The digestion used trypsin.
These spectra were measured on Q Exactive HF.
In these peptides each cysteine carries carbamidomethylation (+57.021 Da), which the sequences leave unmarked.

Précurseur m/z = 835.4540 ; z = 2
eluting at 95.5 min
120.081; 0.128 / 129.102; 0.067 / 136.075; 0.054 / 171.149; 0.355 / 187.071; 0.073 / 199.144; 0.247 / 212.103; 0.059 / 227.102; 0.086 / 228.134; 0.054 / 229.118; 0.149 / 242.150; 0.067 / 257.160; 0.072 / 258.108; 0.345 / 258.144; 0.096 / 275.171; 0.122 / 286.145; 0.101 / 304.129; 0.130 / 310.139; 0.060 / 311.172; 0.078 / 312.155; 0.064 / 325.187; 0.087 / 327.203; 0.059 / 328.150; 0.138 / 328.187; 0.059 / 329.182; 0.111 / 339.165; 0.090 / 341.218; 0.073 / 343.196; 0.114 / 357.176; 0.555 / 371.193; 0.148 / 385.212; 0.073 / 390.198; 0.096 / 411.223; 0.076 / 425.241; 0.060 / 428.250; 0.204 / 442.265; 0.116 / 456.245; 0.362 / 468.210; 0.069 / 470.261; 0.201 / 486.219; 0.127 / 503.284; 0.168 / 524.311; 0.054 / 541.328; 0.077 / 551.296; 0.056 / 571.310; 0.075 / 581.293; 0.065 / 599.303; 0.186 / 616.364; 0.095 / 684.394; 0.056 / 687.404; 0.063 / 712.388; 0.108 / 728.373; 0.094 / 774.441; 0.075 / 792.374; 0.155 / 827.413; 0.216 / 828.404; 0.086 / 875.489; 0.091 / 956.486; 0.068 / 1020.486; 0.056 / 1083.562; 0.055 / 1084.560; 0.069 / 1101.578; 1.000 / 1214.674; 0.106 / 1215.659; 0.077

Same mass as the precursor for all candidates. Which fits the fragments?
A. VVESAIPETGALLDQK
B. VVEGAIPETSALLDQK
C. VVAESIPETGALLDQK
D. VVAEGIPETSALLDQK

The peptide is VVEGAIPETSALLDQK (B). How many b and y ions match? 7 for A, 14 for B, 6 for C and 12 for D.

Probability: 0.99
What each peak is: y1-H2O (129.102), a2 (171.149), b2 (199.144), GAI internal (242.150), y2-H2O (257.160), EGA internal (258.108), y2-NH3 (258.144), y2 (275.171), PET-H2O internal (310.139), PET internal (328.150), b3 (328.187), LDQ internal (357.176), EGAI internal (371.193), b4 (385.212), y3 (390.198), AIPE internal (411.223), a5 (428.250), b5 (456.245), LLDQ internal (470.261), PETSA internal (486.219), y4 (503.284), y10²⁺ (551.296), PETSAL internal (599.303), y5 (616.364), y6 (687.404), y7 (774.441), y8 (875.489), y10-H2O (1083.562), y10-NH3 (1084.560), y10 (1101.578), y11 (1214.674)